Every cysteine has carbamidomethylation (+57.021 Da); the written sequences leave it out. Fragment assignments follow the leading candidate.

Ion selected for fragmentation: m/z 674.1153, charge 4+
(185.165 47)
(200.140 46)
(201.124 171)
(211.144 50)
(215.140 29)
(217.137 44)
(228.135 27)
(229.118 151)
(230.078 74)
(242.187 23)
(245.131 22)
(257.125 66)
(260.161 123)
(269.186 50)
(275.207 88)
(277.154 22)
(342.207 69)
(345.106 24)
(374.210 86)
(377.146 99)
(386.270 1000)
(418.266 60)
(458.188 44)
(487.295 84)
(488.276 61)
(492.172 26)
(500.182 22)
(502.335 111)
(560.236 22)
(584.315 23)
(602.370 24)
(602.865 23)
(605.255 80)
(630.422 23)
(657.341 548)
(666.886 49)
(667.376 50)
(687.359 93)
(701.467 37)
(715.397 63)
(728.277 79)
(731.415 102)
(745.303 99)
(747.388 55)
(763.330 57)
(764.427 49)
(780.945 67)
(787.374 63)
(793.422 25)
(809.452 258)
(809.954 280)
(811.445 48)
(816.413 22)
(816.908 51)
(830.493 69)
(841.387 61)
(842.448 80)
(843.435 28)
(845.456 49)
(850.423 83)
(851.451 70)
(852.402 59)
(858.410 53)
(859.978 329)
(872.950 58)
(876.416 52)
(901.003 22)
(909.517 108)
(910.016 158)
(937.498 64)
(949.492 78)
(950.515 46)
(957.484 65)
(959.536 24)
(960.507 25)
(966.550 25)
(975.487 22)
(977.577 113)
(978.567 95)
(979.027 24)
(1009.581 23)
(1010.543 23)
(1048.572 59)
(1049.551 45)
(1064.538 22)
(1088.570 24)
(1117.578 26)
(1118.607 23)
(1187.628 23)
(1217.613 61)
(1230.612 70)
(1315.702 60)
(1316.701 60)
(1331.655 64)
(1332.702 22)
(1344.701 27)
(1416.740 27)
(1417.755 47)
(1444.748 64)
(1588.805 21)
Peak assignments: {"275.207": "y2+", "502.335": "y4+", "764.427": "y6+", "602.370": "y10++", "666.886": "y11++", "731.415": "y12++", "780.945": "y13++", "809.452": "y14++", "859.978": "y15++", "909.517": "y16++", "1009.581": "y18++", "1118.607": "y20++", "229.118": "b2+", "458.188": "b4+", "605.255": "b5+", "763.330": "b7+", "876.416": "b8+", "975.487": "b9+", "852.402": "b16++", "374.210": "y6-NH3++", "487.295": "y8-NH3++", "851.451": "y15-NH3++", "901.003": "y16-NH3++", "745.303": "b7-H2O+", "858.410": "b8-H2O+", "957.484": "b9-H2O+", "201.124": "a2+", "345.106": "internal DDN", "377.146": "internal DNF", "492.172": "internal DDNF", "809.954": "y14++ isotope", "910.016": "y16++ isotope"}
Suggested sequence: LDDNFASIVTGVEQ(deam)GRLIFDNLKK
Match probability: 0.90
Monoisotopic mass: 2692.4072 Da
Matched intensity: 38%
Cleavages seen: 16 of 23
From protein: Potassium-transporting ATPase alpha chain 1 (ATP4A, P20648)
Taxon: Homo sapiens
Neutral mass: 2692.432 Da

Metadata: Source species: Homo sapiens. Sample details: material: colon mucosa biopsy (sigmoid); clinical group: ulcerative colitis (non-inflamed tissue); method: nanoLC C18, Q Exactive Plus, positive DDA, label-free. The experiment used HCD for fragmentation.